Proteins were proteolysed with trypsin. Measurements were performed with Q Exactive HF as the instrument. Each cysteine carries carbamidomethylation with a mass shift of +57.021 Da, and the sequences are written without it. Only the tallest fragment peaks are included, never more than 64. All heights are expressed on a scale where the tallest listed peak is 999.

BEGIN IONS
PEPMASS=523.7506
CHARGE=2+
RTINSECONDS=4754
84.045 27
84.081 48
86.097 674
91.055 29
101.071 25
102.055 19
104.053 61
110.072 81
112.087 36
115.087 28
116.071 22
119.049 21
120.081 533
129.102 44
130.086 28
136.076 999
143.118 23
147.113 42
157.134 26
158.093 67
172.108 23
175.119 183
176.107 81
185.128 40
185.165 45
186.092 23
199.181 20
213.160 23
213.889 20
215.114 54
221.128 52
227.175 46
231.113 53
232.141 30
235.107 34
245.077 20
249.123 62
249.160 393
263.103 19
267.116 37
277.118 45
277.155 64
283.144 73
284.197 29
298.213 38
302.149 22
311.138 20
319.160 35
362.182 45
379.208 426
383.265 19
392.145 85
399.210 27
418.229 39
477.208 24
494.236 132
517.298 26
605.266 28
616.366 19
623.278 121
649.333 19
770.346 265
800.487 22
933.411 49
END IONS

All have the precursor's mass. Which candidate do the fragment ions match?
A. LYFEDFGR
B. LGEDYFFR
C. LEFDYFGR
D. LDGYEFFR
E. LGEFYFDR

Which one? A, LYFEDFGR.

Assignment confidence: 0.99
Ions assigned:
84.045  E-H2O immonium
86.097  L/I immonium
102.055  E immonium
112.087  R-NH3 immonium
120.081  F immonium
136.076  Y immonium
158.093  y1-NH3
175.119  y1
215.114  y2-NH3
232.141  y2
235.107  int DF-CO
245.077  int ED
249.123  int FE-CO
249.160  a2
263.103  int DF
277.118  int FE
277.155  b2
283.144  int YF-CO
311.138  int YF
362.182  y3-NH3
379.208  y3
392.145  int FED
477.208  y4-NH3
494.236  y4
605.266  y5-H2O
623.278  y5
770.346  y6
933.411  y7